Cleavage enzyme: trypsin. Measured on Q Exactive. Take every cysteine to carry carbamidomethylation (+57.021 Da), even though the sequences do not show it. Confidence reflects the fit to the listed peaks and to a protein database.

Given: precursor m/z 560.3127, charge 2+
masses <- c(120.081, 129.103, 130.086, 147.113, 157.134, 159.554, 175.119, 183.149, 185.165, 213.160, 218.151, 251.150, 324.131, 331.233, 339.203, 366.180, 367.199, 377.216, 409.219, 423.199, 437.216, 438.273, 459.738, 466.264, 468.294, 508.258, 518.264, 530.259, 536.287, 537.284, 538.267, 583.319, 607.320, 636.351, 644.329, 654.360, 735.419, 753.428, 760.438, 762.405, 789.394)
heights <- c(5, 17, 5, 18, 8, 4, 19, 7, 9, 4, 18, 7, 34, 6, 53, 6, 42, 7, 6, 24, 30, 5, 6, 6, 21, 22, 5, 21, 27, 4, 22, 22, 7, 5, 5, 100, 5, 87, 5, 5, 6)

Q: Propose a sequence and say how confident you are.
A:
- [Gln->pyro-Glu]-QAALVADHIAK (confidence 99%)

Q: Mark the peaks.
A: 129.10 -> y1-H2O | 130.09 -> y1-NH3 | 147.11 -> y1 | 185.17 -> internal LV-CO | 213.16 -> internal LV | 218.15 -> y2 | 251.15 -> internal HI | 324.13 -> internal ADH | 331.23 -> y3 | 339.20 -> a4 | 366.18 -> internal DHI | 367.20 -> b4 | 377.22 -> y7 2+ | 423.20 -> internal VADH | 437.22 -> internal ADHI | 438.27 -> a5 | 466.26 -> b5 | 468.29 -> y4 | 583.32 -> y5 | 636.35 -> y6-H2O | 654.36 -> y6 | 735.42 -> y7-H2O | 753.43 -> y7 | 789.39 -> b8

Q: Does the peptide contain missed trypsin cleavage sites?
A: Count: 0.

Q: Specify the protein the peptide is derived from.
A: NAD(P) transhydrogenase subunit alpha part 1 (pntA, Q579I9), residues 242 to 252.

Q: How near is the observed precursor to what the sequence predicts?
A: +2.2 ppm, based on a calculated m/z of 560.3115.

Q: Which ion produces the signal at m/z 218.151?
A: The m/z 218.151 peak is y2, meaning the last 2 residues (AK), charge 1+.